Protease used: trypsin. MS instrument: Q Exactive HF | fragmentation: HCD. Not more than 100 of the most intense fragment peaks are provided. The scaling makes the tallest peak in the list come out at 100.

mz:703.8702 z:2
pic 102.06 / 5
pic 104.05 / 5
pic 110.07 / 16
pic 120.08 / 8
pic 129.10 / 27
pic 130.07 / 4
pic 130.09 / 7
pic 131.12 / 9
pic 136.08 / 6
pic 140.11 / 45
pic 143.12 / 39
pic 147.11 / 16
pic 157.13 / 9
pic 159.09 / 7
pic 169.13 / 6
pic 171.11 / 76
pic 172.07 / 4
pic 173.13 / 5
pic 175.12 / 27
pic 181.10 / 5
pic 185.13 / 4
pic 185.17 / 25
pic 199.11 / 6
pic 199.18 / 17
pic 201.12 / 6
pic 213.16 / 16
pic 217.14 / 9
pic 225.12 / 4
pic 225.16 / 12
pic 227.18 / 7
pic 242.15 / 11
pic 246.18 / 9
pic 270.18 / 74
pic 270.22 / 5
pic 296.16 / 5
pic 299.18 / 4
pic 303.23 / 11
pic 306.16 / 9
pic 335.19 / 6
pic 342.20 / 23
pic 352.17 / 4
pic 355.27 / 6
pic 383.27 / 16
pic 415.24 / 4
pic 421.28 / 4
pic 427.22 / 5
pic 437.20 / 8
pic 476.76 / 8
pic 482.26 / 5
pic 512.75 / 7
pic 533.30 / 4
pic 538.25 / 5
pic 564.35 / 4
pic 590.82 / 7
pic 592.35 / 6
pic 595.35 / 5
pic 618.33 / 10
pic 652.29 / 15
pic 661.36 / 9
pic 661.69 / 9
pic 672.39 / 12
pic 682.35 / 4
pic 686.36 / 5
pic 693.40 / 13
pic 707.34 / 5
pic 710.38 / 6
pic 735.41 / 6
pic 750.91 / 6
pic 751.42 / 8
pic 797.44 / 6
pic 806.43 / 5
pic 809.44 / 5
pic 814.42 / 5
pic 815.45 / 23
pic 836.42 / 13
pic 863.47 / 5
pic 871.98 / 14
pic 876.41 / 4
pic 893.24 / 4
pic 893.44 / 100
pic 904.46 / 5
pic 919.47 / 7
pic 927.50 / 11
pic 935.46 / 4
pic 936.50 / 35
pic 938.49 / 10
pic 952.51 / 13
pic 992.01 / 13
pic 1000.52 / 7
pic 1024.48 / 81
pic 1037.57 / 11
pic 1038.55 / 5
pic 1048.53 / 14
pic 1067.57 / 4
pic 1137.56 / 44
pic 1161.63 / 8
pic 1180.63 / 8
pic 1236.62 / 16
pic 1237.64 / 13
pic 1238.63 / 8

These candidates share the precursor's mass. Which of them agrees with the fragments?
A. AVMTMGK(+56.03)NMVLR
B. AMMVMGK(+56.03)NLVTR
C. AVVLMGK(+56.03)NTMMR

The peptide is AVVLMGK(+56.03)NTMMR (C).

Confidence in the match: 90%
Ions assigned: [(175.12, "y1"), (306.16, "y2"), (437.20, "y3"), (538.25, "y4"), (652.29, "y5"), (836.42, "y6"), (893.44, "y7"), (1024.48, "y8"), (512.75, "y8²⁺"), (1137.56, "y9"), (1236.62, "y10"), (171.11, "b2"), (270.18, "b3"), (383.27, "b4"), (876.41, "y7-NH3"), (143.12, "a2"), (355.27, "a4"), (185.17, "int(VL-CO)"), (213.16, "int(VL)"), (242.15, "int(GK(+56.03))"), (104.05, "immonium M")]